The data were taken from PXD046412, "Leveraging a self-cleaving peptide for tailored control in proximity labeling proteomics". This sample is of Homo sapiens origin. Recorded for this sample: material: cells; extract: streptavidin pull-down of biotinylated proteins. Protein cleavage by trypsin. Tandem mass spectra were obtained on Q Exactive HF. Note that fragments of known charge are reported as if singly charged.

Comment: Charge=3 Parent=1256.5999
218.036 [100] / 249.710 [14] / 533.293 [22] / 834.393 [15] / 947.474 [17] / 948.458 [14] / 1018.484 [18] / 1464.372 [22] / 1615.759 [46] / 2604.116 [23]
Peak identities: y5 (533.293) | y8 +EGD (834.393) | y9 +L (947.474) | y15 (1615.759)
Top candidate: SITNSTLTSTGSSEAPVSFDGLPLEEEALEGDGSLEK (prob. 60%)
Neutral mass: 3766.778 Da